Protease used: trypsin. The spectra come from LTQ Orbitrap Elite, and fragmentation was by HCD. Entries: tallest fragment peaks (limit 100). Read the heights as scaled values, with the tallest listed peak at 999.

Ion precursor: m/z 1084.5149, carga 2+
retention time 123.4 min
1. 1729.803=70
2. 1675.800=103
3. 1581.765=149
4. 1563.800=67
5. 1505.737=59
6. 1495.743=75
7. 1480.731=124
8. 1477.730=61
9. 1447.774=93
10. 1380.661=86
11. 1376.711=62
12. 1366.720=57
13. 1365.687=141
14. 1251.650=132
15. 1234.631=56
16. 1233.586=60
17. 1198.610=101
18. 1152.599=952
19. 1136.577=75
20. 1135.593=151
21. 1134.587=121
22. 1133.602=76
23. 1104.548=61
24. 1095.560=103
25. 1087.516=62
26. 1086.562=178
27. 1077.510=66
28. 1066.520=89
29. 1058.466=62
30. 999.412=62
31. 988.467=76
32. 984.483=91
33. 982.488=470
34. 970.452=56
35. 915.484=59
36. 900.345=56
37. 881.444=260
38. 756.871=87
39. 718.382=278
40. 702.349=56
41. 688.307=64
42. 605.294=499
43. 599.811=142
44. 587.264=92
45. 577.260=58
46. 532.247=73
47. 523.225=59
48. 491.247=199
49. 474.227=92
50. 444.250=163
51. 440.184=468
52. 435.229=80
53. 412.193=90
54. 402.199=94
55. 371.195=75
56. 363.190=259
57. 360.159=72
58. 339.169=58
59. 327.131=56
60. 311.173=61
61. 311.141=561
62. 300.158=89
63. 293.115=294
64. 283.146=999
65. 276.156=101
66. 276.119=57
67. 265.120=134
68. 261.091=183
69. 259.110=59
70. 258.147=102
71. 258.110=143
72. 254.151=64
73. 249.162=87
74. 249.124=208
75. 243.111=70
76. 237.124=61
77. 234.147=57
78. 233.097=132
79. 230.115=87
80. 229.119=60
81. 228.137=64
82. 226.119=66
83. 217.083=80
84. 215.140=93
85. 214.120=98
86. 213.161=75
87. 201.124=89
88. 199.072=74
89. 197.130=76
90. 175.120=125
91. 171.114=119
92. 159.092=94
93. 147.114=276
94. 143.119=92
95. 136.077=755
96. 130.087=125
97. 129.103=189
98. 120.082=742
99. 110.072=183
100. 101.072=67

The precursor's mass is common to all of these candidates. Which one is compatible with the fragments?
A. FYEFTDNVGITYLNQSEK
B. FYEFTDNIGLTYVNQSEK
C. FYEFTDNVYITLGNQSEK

Pick A, FYEFTDNVGITYLNQSEK. Matched b and y ions stand at 17 for A, 12 for B and 13 for C.

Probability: 99%
Ion assignments: 101.072 (imm Q), 120.082 (imm F), 129.103 (y1-H2O), 130.087 (y1-NH3), 136.077 (imm Y), 143.119 (int. GI-CO), 147.114 (y1), 171.114 (int. GI), 197.130 (int. IT-H2O), 199.072 (int. TD-H2O), 214.120 (int. NV), 215.140 (int. IT), 217.083 (int. TD), 228.137 (int. LN), 237.124 (int. TY-CO), 243.111 (int. NQ), 249.124 (int. FT), 258.147 (y2-H2O), 265.120 (int. TY), 276.156 (y2), 283.146 (a2), 293.115 (int. YE), 311.141 (b2), 363.190 (y3), 412.193 (a3), 435.229 (int. GITY), 440.184 (b3), 474.227 (y4-NH3), 491.247 (y4), 605.294 (y5), 688.307 (b5), 718.382 (y6), 881.444 (y7), 900.345 (b7-NH3), 982.488 (y8), 999.412 (b8-NH3), 1095.560 (y9), 1134.587 (y10-H2O), 1135.593 (y10-H2O 13C), 1152.599 (y10), 1234.631 (y11-NH3), 1251.650 (y11), 1365.687 (y12), 1480.731 (y13), 1581.765 (y14)